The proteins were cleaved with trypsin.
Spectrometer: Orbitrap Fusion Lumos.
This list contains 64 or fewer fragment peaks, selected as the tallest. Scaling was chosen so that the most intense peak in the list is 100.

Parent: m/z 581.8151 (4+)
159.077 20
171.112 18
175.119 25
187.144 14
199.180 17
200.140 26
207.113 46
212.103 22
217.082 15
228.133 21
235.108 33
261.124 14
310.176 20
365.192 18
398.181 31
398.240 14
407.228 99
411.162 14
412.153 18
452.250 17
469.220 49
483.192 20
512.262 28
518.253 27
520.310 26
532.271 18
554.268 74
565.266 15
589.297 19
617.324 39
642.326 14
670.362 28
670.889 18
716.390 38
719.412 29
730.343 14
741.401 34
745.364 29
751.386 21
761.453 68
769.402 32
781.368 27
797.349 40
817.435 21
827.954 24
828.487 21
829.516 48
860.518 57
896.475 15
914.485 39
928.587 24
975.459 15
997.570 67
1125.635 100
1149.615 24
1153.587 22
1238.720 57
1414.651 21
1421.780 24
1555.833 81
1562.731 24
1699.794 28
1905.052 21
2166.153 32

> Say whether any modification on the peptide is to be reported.
No modification to report.

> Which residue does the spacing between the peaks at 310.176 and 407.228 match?
The gap is 97.052, which matches proline (P), residue mass 97.053.

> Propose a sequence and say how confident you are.
GTFNHLVSETLGAHVLQLPYK
Confidence: 0.99

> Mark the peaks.
  159.077 b2
  310.176 y2
  365.192 internal NHL
  407.228 y3
  512.262 internal FNHL
  520.310 y4
  741.401 a7
  751.386 b7-H2O
  761.453 y6
  769.402 b7
  827.954 y15++
  860.518 y7
  997.570 y8
  1125.635 y10
  1238.720 y11
  1555.833 y14
  1905.052 y17
  2166.153 y19